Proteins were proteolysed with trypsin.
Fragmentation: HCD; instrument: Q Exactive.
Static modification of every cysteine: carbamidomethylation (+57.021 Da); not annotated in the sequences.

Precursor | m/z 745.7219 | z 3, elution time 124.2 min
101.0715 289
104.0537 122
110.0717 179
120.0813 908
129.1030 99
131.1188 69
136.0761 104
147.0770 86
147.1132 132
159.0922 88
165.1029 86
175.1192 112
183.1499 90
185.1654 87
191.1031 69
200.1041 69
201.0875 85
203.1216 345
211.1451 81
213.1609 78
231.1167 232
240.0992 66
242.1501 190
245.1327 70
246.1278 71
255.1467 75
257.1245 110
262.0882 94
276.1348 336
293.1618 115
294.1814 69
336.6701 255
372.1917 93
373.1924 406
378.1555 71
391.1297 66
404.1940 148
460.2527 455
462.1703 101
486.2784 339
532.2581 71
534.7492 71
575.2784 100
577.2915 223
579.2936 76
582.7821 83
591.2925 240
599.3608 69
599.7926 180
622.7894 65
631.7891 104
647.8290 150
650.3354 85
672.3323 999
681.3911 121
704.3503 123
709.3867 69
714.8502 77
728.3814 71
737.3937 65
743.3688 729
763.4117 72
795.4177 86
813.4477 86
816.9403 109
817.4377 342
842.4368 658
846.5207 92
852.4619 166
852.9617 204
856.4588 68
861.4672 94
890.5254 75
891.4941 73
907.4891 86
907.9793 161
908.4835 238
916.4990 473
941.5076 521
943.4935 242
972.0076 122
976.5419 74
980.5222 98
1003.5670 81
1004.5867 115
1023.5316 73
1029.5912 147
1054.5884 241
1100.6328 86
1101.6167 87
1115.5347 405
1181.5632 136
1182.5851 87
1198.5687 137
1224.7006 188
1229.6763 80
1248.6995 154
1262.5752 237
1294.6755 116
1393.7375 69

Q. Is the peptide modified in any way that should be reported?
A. No, there is none to report.

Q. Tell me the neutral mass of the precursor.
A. Evaluating 3 × (m/z − 1.00728) gives 2234.144 Da.

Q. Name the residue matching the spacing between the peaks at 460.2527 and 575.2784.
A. With a residue mass of 115.0269, aspartate (D) matches the gap of 115.0257.

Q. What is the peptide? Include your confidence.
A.
- AGFQQAAAEHGLIVVAPDTSPR (0.99)

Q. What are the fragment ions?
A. a2 (101.0715), Imm-H (110.0717), Imm-F (120.0813), y1 (175.1192), IV-CO internal (185.1654), QA internal (200.1041), AE internal (201.0875), IV internal (213.1609), y2-NH3 (255.1467), QQ internal (257.1245), b3 (276.1348), y6++ (336.6701), y7++ (372.1917), b4 (404.1940), y4 (460.2527), b5 (532.2581), b11++ (534.7492), y5 (575.2784), b12-NH3++ (582.7821), b12++ (591.2925), b13++ (647.8290), y6 (672.3323), y13++ (681.3911), y14-NH3++ (737.3937), y7 (743.3688), y16++ (816.9403), y8 (842.4368), y17++ (852.4619), y17++ isotope (852.9617), y18-H2O++ (907.4891), y18-NH3++ (907.9793), y18-NH3++ isotope (908.4835), y18++ (916.4990), y9 (941.5076), y19-NH3++ (972.0076), y19++ (980.5222), y10 (1054.5884), b12 (1181.5632), y12 (1224.7006), b13 (1294.6755), b14 (1393.7375)